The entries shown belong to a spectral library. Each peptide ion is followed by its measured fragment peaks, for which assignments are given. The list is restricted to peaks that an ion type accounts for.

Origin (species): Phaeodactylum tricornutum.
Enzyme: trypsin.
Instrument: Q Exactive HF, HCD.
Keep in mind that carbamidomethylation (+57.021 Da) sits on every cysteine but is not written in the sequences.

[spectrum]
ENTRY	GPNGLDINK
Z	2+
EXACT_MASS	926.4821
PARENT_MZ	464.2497
M/Z          Relative     Ion
127.0868     96           a2
129.1024     100          y1-H2O
130.0866     37           y1-NH3
147.1128     54           y1
155.0815     47           b2
244.1304     16           y2-NH3
252.0981     15           b3-NH3
261.1560     42           y2
269.1249     9            b3
286.1413     12           internal-GLD
326.1440     10           b4
374.2387     20           y3
400.1843     24           internal-NGLD
489.2667     14           y4
659.3730     16           y6
ID confidence: high

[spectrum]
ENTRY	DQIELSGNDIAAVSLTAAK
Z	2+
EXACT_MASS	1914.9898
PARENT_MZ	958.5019
M/Z          Relative     Ion
101.0714     6            immonium Q
129.1022     18           y1-H2O
130.0866     5            y1-NH3
147.1126     18           y1
201.1225     4            y2-NH3
218.1508     5            y2
226.0819     5            b2-H2O
244.0928     100          b2
357.1761     18           b3
374.1300     4            internal-SGND
390.2310     7            y4
469.1901     7            b4-NH3
486.2170     19           b4
503.3199     5            y5
590.3481     20           y6
760.4595     7            y8
831.4883     10           y9
1317.7042    6            y14
ID confidence: high

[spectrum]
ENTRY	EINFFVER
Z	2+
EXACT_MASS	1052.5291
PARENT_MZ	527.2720
M/Z          Relative     Ion
102.0552     10           a1
120.0807     79           immonium F
158.0924     9            y1-NH3
175.1187     100          y1
201.1236     10           internal-VE-CO
215.1390     98           a2
225.1228     9            b2-H2O
229.1185     10           internal-VE
243.1333     26           b2
286.1496     7            y2-H2O
304.1629     8            y2
339.1660     27           b3-H2O
403.2296     23           y3
409.1873     8            internal-NFF
550.2962     47           y4
697.3610     28           y5
811.4072     46           y6
ID confidence: high

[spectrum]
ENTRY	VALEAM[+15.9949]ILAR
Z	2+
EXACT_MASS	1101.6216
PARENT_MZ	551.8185
M/Z          Relative     Ion
102.0550     4            immonium E
143.1178     84           a2
158.0922     20           y1-NH3
171.1128     100          b2
175.1189     66           y1
246.1563     26           y2
284.1968     12           b3
314.1714     11           internal-ALE
330.1112     10           internal-EAM[+15.9949]-H2O
342.2124     4            y3-NH3
348.1211     4            internal-EAM[+15.9949]
359.2390     22           y3
472.3240     29           y4
555.3621     23           y5-CH4SO
619.3577     14           y5
626.3978     87           y6-CH4SO
690.3965     56           y6
755.4415     91           y7-CH4SO
801.4338     4            y7-H2O
819.4409     40           y7
868.5243     60           y8-CH4SO
932.5255     22           y8
939.5621     31           y9-CH4SO
1003.5555    9            y9
ID confidence: high

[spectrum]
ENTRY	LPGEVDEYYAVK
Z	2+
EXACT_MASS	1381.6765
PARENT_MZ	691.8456
M/Z          Relative     Ion
102.0557     21           immonium E
129.1024     86           y1-H2O
130.0866     43           y1-NH3
136.0757     100          immonium Y
147.1129     73           y1
183.1495     31           a2
211.1442     14           b2
246.1806     33           y2
284.1246     60           internal-PGE
317.2181     25           y3
383.1933     24           internal-PGEV
480.2810     11           y4
643.3456     8            y5
887.4153     32           y7
986.4850     10           y8
ID confidence: high